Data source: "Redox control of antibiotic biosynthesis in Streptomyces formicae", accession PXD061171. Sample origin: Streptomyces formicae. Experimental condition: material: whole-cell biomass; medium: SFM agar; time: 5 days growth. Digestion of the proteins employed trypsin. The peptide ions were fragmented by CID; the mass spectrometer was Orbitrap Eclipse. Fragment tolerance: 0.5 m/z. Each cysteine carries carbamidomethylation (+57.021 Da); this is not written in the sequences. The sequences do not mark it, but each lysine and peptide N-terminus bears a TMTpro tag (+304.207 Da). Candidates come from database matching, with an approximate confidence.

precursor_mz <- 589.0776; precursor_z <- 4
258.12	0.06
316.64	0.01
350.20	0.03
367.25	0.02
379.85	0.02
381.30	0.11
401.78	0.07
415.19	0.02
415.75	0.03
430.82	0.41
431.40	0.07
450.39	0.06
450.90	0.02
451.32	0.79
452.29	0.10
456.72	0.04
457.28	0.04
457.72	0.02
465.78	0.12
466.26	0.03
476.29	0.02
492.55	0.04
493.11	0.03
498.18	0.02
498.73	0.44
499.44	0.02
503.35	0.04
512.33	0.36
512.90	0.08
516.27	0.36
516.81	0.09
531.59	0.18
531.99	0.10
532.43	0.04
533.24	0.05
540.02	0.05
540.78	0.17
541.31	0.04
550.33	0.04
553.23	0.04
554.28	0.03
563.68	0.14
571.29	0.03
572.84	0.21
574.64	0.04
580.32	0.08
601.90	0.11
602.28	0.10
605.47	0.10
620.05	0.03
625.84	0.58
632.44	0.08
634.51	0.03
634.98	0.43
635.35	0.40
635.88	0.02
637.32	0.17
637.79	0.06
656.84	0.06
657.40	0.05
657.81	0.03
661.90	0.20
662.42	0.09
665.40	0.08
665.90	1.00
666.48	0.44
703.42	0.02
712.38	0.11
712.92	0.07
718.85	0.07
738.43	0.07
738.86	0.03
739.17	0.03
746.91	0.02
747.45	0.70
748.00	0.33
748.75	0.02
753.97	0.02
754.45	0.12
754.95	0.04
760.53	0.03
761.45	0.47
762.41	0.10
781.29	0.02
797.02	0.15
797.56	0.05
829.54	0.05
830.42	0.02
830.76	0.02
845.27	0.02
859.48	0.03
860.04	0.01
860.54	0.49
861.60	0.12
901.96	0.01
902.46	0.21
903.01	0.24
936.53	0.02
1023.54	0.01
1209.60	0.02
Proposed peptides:
- LDVEVYGEITQHDVK - confident, 99%
Modified residues: only the fixed ones
Chemical formula: C93[13C]14H171N21[15N]4O33
Precursor mass error: -0.4 ppm
Share of listed intensity explained: 49%
Neutral mass: 2352.281 Da
Stretches of unproven order: L1-V3, Q11-H12
Peak labels:
451.32  y1+
550.33  y2+
665.40  y3+
465.78  y5++
516.27  y6++
572.84  y7++
637.32  y8++
665.90  y9++
747.45  y10++
498.73  y10+++
797.02  y11++
632.44  b3+
761.45  b4+
381.30  b4++
860.54  b5+
1023.54  b6+
540.78  b7++
1209.60  b8+
605.47  b8++
661.90  b9++
712.38  b10++
531.99  b7-H2O++ or y11+++
452.29  y1+ isotope
762.41  b4+ isotope